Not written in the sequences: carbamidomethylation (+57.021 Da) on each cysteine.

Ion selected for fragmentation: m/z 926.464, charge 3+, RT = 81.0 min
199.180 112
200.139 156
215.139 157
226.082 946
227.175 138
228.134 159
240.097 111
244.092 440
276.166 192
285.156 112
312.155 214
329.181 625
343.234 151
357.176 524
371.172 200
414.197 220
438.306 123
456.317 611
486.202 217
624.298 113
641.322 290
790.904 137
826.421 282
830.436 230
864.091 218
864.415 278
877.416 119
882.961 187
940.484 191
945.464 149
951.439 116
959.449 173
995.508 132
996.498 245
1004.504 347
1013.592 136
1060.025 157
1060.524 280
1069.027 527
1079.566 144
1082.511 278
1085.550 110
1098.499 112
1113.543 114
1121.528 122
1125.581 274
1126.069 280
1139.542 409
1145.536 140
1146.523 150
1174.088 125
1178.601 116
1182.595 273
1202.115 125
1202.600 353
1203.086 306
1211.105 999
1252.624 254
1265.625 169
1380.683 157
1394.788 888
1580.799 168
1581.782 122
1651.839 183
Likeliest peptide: (+42.01)-SNIGNLEQDIASLQLGHDGSHTTTVK (prob. 99%)
Molecular formula: C116H189N35O44
Explained intensity: 61%
Backbone bonds with an ion: 16 of 25
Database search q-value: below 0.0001
Protein's organism: Nasonia vitripennis
Peaks accounted for: 200.14 -> int. NI-CO, 226.08 -> b2-H2O, 228.13 -> int. NI, 244.09 -> b2, 285.16 -> int. NIG, 329.18 -> a3, 357.18 -> b3, 414.20 -> b4, 624.30 -> b6-NH3, 641.32 -> b6, 790.90 -> y15++, 826.42 -> y16++, 830.44 -> y8, 882.96 -> y17++, 940.48 -> y18++, 945.46 -> y9, 995.51 -> y19-H2O++, 1004.50 -> y19++, 1060.03 -> y20-H2O++, 1060.52 -> y20-NH3++, 1069.03 -> y20++, 1082.51 -> y10, 1121.53 -> y11-H2O, 1125.58 -> y21++, 1139.54 -> y11, 1174.09 -> y22-NH3++, 1182.60 -> y22++, 1202.60 -> y23-NH3++, 1211.11 -> y23++, 1252.62 -> y12, 1380.68 -> y13, 1580.80 -> y15, 1651.84 -> y16
Looks chimeric with: TLKLPGVQPLEVLESVK (2+, m/z 925.55): 215.14 -> b2, 343.23 -> b3, 456.32 -> b4, 1013.59 -> y9, 1394.79 -> y13

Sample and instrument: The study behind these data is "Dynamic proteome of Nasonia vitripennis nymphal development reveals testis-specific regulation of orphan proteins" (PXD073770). Organism: Nasonia vitripennis. The proteins had been digested by trypsin. The data come from Q Exactive HF.